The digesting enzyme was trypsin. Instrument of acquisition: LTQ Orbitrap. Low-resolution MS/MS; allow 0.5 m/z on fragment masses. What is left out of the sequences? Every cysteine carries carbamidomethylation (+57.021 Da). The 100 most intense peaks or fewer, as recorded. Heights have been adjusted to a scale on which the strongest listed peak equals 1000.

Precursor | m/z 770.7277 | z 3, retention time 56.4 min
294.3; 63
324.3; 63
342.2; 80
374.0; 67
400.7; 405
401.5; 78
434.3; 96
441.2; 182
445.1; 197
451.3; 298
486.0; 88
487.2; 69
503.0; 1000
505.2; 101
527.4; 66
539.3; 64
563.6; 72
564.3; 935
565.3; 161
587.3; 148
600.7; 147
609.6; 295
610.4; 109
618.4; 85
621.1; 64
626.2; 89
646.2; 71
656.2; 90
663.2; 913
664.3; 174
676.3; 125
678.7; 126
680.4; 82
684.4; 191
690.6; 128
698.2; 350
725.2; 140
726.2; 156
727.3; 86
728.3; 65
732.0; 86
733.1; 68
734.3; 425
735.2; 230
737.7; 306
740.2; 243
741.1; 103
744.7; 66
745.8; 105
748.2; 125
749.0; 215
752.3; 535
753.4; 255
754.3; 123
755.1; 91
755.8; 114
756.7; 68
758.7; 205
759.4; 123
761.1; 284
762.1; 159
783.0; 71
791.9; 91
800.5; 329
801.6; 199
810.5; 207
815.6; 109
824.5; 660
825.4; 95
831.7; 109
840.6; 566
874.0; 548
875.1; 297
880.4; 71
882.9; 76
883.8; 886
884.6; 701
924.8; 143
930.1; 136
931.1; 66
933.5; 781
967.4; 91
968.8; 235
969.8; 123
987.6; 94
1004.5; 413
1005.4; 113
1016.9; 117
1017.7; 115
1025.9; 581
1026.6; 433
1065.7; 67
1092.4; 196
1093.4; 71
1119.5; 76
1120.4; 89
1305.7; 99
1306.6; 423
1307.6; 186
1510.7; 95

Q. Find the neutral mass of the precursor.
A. With 1.00728 as the proton mass, (m/z − 1.00728) × 3 = 2309.161 Da.

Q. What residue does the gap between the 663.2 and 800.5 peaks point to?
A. Gap 137.3: histidine (H), residue mass 137.1.

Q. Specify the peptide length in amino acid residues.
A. The peptide has 21 residues.

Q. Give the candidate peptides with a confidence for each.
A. VCNAVSPDK[Label:13C(6)]DVDGFHVINVGR[Label:13C(6)] (confident)

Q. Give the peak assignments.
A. 451.3 y4, 564.3 y5, 663.2 y6, 800.5 y7, 400.7 y7^2+, 1004.5 y9, 503.0 y9^2+, 1119.5 y10, 734.3 y13^2+, 791.9 y14^2+, 840.6 y15^2+, 883.8 y16^2+, 933.5 y17^2+, 1025.9 y19^2+, 737.7 y20^3+, 445.1 b4, 1092.4 b10, 1306.6 b12, 1510.7 b14, 755.8 b14^2+, 824.5 b15^2+, 874.0 b16^2+, 987.6 b18^2+, 1065.7 b20^2+, 434.3 y4-17, 783.0 y14-18^2+, 587.3 b11-18^2+, 565.3 y5 isotope, 664.3 y6 isotope, 801.6 y7 isotope, 1005.4 y9 isotope, 1093.4 b10 isotope, 1307.6 b12 isotope

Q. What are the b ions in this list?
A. b4, b10, b12, b14, b15, b16, b18 and b20.

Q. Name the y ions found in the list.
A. y4, y5, y6, y7, y9, y10, y13, y14, y15, y16, y17, y19 and y20.

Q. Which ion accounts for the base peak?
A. Ion y9^2+ is the peak at m/z 503.0: the last 9 residues (GFHVINVGR), charge 2+.

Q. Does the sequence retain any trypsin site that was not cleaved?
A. None.